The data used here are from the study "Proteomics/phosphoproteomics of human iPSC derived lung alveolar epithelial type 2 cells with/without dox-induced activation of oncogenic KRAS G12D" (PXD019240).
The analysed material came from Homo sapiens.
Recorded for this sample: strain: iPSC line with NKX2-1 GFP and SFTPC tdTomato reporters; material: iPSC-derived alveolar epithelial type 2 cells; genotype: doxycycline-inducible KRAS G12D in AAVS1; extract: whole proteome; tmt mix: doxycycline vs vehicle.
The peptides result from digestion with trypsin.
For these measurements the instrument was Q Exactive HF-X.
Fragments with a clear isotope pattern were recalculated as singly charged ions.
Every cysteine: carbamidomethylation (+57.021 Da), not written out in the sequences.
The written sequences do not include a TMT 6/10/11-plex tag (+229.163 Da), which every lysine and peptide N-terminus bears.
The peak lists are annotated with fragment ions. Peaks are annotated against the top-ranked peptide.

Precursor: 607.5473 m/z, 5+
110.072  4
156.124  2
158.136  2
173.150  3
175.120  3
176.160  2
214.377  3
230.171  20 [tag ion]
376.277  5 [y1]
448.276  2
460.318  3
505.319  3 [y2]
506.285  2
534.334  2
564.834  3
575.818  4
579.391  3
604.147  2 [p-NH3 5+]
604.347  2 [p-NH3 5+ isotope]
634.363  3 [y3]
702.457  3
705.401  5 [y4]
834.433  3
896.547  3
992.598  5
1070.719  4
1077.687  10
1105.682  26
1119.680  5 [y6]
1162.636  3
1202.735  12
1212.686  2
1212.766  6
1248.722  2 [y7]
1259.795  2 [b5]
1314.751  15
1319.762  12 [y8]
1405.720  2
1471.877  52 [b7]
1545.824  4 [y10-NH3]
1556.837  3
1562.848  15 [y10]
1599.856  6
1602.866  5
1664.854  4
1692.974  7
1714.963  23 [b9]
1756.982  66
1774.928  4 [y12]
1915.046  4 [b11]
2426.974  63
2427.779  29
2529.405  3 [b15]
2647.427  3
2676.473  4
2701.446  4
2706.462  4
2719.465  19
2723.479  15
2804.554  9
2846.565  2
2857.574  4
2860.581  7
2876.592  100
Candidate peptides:
* EGKEKPDQDAEGKAEEK: almost certain
Modifications: only the fixed ones
Chemical formula: C117[13C]20H226N27[15N]5O43
Calculated monoisotopic mass: 3032.7004 Da
Share of listed intensity explained: 26%
Cleavages seen: 9 of 16
Source protein: Brain acid soluble protein 1 (BASP1, P80723)
Position in protein: 53-69
Species: Homo sapiens
Precursor neutral mass: 3032.700 Da